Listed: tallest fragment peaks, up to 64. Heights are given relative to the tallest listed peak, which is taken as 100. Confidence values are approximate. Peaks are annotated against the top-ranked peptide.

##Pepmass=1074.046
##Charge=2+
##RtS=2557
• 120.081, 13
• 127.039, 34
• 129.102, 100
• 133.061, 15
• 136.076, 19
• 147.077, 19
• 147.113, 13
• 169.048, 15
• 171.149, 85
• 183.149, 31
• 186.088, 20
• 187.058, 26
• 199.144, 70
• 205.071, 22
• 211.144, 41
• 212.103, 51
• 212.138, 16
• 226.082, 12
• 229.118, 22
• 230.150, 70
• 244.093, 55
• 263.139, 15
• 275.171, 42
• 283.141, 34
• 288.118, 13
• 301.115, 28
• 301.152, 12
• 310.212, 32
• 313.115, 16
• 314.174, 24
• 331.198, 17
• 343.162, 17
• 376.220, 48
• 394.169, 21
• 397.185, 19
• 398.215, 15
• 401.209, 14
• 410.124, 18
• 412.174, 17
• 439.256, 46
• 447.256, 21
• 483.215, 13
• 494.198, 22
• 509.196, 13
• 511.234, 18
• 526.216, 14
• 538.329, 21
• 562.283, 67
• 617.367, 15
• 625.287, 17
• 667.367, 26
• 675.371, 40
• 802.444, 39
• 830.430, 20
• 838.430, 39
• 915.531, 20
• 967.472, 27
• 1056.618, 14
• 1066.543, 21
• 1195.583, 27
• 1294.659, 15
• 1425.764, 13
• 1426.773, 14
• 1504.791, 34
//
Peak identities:
m/z 147.08: y1 +Q
m/z 275.17: y2 +K
m/z 376.22: y3 +T
m/z 562.28: y5 +GE
m/z 675.37: y6 +L
m/z 838.43: y7 +Y
m/z 967.47: y8 +E
m/z 1066.54: y9 +V
m/z 1195.58: y10 +E
m/z 1294.66: y11 +V
m/z 1504.79: y13 +PL
m/z 199.14: b2 +VV
m/z 314.17: b3 +D
m/z 171.15: a2
m/z 288.12: internal-GET
m/z 301.12: internal-DQG
m/z 310.21: internal-PLV
m/z 343.16: internal-VDQ
m/z 439.26: internal-PLVE
m/z 667.37: internal-PLVEVE
m/z 136.08: imm(Y)
Leading candidate: VVDQGGSPLVEVEYLGETKQ
Posterior probability: 0.99
Lower-ranked matches: n/a
Modifications: none; Chemical formula: C94H151N23O34; Calculated monoisotopic mass: 2146.0794 Da; Share of listed intensity explained: 42%; Cleavages seen: 13 of 19; Order not fixed by the main ion series: Q4-S7, P8-L9, G16-E17

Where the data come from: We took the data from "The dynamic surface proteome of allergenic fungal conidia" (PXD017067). Enzyme: trypsin. MS/MS acquired on Q Exactive.